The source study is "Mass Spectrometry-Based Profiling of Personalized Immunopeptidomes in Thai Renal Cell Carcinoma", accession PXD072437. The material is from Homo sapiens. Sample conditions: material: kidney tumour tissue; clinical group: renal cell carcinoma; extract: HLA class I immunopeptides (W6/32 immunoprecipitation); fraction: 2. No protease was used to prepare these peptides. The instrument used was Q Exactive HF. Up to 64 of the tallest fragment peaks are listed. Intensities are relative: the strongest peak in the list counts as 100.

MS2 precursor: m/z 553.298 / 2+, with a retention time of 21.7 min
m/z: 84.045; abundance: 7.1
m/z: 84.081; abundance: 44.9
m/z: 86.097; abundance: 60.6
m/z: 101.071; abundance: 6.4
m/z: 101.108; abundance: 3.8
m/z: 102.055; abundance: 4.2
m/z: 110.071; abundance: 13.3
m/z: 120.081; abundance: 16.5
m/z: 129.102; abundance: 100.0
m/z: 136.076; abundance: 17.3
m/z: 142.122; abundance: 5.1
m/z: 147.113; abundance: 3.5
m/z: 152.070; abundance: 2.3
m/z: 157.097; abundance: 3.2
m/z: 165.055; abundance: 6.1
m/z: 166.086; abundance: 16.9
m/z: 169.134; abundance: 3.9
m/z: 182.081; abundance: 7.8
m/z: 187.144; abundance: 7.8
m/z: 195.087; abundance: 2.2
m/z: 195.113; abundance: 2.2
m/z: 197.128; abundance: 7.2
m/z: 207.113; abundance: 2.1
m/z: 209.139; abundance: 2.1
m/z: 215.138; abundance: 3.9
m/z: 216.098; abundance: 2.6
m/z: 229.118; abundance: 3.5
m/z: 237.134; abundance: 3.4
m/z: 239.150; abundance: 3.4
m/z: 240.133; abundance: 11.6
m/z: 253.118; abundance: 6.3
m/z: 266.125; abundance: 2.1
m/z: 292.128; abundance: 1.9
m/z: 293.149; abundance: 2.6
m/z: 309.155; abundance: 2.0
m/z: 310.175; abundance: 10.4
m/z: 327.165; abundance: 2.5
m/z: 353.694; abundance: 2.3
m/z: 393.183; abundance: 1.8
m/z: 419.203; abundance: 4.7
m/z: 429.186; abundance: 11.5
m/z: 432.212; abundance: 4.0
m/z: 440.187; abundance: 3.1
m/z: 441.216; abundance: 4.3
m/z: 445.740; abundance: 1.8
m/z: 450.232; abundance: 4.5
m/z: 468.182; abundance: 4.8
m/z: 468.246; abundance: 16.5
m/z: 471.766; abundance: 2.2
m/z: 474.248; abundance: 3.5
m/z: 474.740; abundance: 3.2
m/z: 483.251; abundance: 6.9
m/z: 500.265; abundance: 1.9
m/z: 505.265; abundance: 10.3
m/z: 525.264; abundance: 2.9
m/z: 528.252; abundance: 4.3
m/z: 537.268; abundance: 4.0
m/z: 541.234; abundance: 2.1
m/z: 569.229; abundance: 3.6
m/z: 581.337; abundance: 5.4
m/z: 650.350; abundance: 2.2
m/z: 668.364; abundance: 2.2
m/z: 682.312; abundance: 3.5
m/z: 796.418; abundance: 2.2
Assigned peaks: y1 +Y at 182.081; y2 +K at 310.175; y4 +SQ at 525.264; b4 at 468.246; b6 +LS at 668.364; b7 +Q at 796.418; y2-NH3 at 293.149; b2-H2O at 207.113; b4-H2O at 450.232; b6-H2O at 650.350; a1 at 84.045; a2 at 197.128; imm(K-NH3) at 84.081; imm(L/I) at 86.097; imm(Q) at 101.071; imm(K) at 101.108; imm(Y) at 136.076
Best match: (-17.03)-QLKDLSQKY
Reliability: confident
Lower-ranked matches: none found
Calculated monoisotopic mass: 1104.5815 Da; Cleavages seen: 5 of 8; Protein: Uveal autoantigen with coiled-coil domains and ankyrin repeats (UACA, Q9BZF9); Neutral mass: 1104.581 Da